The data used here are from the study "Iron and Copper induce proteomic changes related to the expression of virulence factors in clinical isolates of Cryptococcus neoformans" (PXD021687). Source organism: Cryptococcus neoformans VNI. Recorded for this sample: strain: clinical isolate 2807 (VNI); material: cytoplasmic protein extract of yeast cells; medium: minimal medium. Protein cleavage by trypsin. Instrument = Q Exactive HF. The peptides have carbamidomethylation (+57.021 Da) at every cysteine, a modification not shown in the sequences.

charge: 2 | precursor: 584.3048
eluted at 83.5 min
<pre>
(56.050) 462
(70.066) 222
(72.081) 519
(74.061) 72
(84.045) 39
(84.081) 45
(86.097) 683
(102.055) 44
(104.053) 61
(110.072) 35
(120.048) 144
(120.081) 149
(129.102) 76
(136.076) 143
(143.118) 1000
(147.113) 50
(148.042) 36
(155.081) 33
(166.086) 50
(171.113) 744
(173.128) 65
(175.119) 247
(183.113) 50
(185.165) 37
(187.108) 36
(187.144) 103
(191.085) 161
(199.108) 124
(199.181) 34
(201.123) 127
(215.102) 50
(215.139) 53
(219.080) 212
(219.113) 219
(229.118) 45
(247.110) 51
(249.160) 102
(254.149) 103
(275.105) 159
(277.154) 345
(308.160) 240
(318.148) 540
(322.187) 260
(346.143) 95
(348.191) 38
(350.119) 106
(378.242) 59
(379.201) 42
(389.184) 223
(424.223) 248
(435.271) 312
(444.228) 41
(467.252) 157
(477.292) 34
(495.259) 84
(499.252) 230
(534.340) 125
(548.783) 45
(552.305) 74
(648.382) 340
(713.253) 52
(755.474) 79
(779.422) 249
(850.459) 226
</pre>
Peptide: AVM[Oxidation]AMNVLFR
Assignment confidence: 0.99
PTMs: oxidation on M3
Elemental formula: C51H86N14O13S2
Precursor mass error: +0.9 ppm
Matched intensity: 63%
Bonds covered: 9 of 9
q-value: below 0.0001
From protein: Argonaute (CNAG_04609, J9VW13)
Position in protein: 188-197
Neutral mass: 1166.595 Da
Residues the ladder does not order: none
Fragment assignments: 175.12: y1, 322.19: y2, 435.27: y3, 534.34: y4, 648.38: y5, 779.42: y6, 850.46: y7, 499.25: y8²⁺, 548.78: y9²⁺, 171.11: b2, 318.15: b3, 389.18: b4, 467.25: y8-CH4SO²⁺, 254.15: b3-CH4SO, 143.12: a2, 552.31: prec-CH4SO²⁺, 191.09: internal M[Oxidation]A-CO, 219.08: internal M[Oxidation]A, 247.11: internal VM[Oxidation], 350.12: internal M[Oxidation]AM, 72.08: Imm-V, 86.10: Imm-L/I, 104.05: Imm-M, 120.08: Imm-F